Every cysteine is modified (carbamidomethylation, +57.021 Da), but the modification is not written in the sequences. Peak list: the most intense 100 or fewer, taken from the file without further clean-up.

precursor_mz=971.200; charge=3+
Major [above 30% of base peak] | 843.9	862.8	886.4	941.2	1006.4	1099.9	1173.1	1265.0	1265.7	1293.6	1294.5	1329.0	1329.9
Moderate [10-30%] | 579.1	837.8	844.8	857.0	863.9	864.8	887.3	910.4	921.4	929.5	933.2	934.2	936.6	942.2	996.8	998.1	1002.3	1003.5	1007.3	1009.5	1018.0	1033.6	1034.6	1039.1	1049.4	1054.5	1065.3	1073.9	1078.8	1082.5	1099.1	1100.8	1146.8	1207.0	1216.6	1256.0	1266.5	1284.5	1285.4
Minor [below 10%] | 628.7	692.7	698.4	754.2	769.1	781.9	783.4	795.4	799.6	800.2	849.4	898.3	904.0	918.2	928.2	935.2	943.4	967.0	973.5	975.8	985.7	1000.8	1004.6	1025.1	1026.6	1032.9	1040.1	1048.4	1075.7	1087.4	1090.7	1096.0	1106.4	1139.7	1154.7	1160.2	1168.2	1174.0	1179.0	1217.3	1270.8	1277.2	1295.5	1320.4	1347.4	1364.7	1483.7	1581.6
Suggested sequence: (+42.01)-AAAAGPSFWLGNETLKVPVALFALNRR - very high, 99%
Calculated monoisotopic mass: 2910.5868 Da
Backbone bonds with an ion: 11 of 26
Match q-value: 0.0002
Residues the ladder does not order: A1-A2, L10-G11, N12-E13, T14-V17, P18-R27
Interpreted peaks: y10²⁺ 579.1, y14²⁺ 799.6, y22³⁺ 843.9, y23³⁺ 862.8, y24³⁺ 886.4, y16²⁺ 921.4, y18²⁺ 1006.4, y19²⁺ 1099.1, y10-NH3 1139.7, y20²⁺ 1173.1, y21²⁺ 1216.6, y22²⁺ 1265.0, y23²⁺ 1293.6, y24²⁺ 1329.0, y25²⁺ 1364.7

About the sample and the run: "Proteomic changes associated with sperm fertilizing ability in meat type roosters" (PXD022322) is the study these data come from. Species: Gallus gallus. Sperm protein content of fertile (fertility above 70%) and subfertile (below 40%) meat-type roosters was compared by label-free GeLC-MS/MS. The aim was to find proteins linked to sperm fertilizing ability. Sperm proteins separated by SDS-PAGE, gel slices reduced, alkylated, trypsin digested; nanoLC (C18, 90 min gradient) on LTQ Orbitrap Velos, positive DDA, CID, triplicate injections. Experimental condition: material: spermatozoa. Protein digestion was performed with trypsin. Recorded on LTQ Orbitrap Velos. Expect fragment mass errors of up to 0.5 m/z.